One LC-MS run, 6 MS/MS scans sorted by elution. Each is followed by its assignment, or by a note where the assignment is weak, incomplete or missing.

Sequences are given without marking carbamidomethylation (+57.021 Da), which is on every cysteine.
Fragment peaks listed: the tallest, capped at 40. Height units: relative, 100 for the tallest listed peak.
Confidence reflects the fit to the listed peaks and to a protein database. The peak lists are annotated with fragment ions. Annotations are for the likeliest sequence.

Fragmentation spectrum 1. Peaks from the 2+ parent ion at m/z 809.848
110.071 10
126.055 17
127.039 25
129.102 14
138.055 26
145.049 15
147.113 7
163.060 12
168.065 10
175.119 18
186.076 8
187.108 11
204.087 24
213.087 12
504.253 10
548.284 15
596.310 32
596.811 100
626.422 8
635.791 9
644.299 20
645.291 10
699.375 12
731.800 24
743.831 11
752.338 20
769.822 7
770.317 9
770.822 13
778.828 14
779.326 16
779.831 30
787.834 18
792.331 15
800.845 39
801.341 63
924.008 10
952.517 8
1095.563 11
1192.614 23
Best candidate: not identified
Observed mass: 1617.681 Da

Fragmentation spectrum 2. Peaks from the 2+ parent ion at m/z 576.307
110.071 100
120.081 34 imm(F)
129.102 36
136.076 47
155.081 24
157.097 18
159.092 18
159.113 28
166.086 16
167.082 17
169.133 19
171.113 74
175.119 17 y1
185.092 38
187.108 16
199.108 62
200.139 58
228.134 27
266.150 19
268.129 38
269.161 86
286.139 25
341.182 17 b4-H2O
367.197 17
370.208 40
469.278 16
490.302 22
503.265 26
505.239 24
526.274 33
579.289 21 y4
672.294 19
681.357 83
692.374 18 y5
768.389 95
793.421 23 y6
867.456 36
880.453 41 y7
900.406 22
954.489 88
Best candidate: GTLSTIEFQR
Estimated confidence: 0.85
Alternative assignments: none of these (0.15)
Chemical formula: C50H82N14O17; Matched intensity: 12%; Backbone bonds with an ion: 5 of 9; Observed mass: 1150.599 Da

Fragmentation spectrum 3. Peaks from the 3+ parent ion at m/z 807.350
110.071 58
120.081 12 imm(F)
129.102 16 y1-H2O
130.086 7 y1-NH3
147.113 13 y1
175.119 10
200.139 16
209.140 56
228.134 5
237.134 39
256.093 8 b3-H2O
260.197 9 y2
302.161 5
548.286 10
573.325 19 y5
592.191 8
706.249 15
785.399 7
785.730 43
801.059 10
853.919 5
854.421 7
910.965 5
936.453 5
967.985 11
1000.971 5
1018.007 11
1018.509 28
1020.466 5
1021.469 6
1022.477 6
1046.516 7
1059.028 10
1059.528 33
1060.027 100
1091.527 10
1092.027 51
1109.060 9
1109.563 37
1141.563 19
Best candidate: DSAQKDDMIFEDCGNVPSELK with a sodium ion in place of a proton (+21.982 Da) (unlocalised)
Estimated confidence: 0.40
Alternative assignments: none of these (0.60)
Observed mass: 2419.028 Da

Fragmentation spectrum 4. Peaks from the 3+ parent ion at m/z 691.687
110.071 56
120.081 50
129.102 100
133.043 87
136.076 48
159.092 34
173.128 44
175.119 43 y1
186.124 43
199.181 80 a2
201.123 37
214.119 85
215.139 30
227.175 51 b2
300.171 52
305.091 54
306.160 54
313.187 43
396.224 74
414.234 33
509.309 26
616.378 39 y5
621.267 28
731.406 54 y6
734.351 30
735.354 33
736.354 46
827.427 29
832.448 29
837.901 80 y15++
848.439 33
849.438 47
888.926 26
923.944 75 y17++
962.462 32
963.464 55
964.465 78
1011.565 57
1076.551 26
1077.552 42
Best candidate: ILATPPEEDAPSVDITNIR, carrying a sodium ion in place of a proton (+21.982 Da) at an undetermined site
Estimated confidence: 0.40
Alternative assignments: none of these (0.60)
Observed mass: 2072.039 Da

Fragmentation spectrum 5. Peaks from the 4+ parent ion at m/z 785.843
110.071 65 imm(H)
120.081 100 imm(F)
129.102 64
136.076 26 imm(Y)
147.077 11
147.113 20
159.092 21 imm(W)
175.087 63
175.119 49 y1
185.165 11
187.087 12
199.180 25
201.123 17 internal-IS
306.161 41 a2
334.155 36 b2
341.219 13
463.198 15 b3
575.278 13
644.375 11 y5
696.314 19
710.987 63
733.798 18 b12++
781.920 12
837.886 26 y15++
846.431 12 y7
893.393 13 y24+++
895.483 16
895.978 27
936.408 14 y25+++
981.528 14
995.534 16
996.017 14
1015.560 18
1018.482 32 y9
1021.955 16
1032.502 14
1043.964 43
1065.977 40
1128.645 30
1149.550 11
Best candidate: FWEVISDEHGIDPTGTYHGDSDLQLDR plus a calcium ion in place of two protons (+37.947 Da), site not determined
Estimated confidence: 0.40
Alternative assignments: none of these (0.60)
Observed mass: 3139.343 Da

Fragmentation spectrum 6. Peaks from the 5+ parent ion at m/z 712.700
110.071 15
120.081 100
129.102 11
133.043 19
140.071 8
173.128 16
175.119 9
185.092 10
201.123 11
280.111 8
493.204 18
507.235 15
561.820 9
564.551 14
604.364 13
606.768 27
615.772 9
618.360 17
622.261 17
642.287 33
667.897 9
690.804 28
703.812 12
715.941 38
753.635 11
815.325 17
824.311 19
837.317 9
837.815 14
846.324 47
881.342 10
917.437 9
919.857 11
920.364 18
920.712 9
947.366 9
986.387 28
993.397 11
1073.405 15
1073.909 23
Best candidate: not identified
Observed mass: 3558.464 Da

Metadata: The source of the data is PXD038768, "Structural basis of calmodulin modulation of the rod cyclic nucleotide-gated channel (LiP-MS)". The sample analysed here came from Bos taurus. The sample: material: rod outer segment membranes. Protein cleavage by trypsin. Which instrument and fragmentation? Orbitrap Exploris 480 and HCD.